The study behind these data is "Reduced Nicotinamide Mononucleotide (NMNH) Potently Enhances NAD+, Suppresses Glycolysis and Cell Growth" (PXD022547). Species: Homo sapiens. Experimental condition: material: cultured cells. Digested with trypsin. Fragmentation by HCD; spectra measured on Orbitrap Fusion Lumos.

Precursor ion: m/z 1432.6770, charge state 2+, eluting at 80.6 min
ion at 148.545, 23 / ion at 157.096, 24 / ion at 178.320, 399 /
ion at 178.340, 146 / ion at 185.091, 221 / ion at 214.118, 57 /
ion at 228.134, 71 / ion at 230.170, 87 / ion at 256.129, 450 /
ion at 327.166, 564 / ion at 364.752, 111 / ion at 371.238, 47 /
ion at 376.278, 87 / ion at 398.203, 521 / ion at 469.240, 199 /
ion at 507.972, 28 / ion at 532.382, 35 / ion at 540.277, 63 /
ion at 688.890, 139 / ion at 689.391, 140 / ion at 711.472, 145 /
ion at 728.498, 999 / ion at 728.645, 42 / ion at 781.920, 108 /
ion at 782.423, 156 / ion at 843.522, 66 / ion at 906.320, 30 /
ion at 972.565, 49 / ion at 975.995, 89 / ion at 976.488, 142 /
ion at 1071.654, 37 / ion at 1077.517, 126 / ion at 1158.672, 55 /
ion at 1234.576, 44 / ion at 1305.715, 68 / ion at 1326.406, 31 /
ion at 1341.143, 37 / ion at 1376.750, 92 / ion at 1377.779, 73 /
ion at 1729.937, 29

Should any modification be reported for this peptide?
Yes. Modification entry: acetylation on the N-terminus and a TMT 6/10/11-plex tag on K26.

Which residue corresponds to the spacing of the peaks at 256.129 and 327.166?
They sit 71.037 apart, and that matches alanine (A) (residue mass 71.037).

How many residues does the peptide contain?
Number of residues: 26.

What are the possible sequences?
1) (ac)-AAAAAAAGDSDSWDADAFSVEDPVRK(tmt) (almost certain, 99%)

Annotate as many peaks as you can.
157.096 [a2] | 185.091 [b2] | 214.118 [int AAA] | 228.134 [a3] | 230.170 [whole tag] | 256.129 [b3] | 327.166 [b4] | 376.278 [y1] | 398.203 [b5] | 469.240 [b6] | 532.382 [y2] | 540.277 [b7] | 711.472 [y4-NH3] | 728.498 [y4] | 843.522 [y5] | 972.565 [y6] | 975.995 [y15^2] | 976.488 [y15^2 13C] | 1158.672 [y8] | 1305.715 [y9] | 1376.750 [y10]

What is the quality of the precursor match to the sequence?
Theoretical m/z 1432.6804; mass error -2.4 ppm.

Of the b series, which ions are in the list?
b2, b3, b4, b5, b6 and b7.

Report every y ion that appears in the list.
y1, y2, y4, y5, y6, y8, y9, y10 and y15.